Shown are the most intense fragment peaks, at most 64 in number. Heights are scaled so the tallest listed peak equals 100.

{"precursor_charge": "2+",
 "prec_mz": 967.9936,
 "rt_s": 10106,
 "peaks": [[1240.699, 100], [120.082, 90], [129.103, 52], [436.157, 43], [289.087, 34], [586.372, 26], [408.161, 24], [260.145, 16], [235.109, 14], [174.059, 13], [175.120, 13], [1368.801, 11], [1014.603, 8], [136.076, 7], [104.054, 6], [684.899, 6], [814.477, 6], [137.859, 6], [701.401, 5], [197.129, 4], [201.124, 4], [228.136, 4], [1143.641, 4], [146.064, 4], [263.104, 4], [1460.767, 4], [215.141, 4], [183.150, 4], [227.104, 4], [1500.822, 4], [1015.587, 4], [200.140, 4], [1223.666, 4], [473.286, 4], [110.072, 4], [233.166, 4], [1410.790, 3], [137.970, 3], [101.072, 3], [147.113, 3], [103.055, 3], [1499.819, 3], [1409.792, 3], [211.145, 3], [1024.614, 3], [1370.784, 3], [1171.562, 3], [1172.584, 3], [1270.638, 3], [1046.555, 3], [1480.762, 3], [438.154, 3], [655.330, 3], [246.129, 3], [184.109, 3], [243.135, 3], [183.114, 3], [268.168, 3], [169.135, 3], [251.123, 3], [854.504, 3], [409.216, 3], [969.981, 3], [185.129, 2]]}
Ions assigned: 175.120 y1 +R, 473.286 y4 +ANI, 586.372 y5 +L, 701.401 y6 +D, 814.477 y7 +L, 1014.603 y9 +TV, 1143.641 y10 +E, 1240.699 y11 +P, 1368.801 y12 +K, 684.899 y12^2+, 1499.819 y13 +M, 174.059 b1 +(+42.01)-M, 289.087 b2 +D, 436.157 b3 +F, 1223.666 y11-17, 146.064 a1, 408.161 a3, 183.114 int(TV-18), 185.129 int(LA), 200.140 int(NI-28), 201.124 int(TV), 227.104 int(PE), 228.136 int(NI), 235.109 int(DF-28), 260.145 int(MK), 263.104 int(DF), 655.330 int(PETVLD), 104.054 imm. M, 120.082 imm. F, 1500.822 y13 13C
Proposed peptides:
1. (+42.01)-MDFMKPETVLDLANIR	very high
Calculated monoisotopic mass: 1933.9642 Da
Intensity explained: 74%
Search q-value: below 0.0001
Species: Candida albicans
Neutral mass: 1933.973 Da

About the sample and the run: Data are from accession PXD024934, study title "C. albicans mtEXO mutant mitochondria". The sample material stems from Candida albicans. Sample details: material: isolated mitochondria; extract: FASP trypsin digest. Digestion protease: trypsin. Tandem mass spectra were obtained on LTQ Orbitrap Elite by means of HCD fragmentation.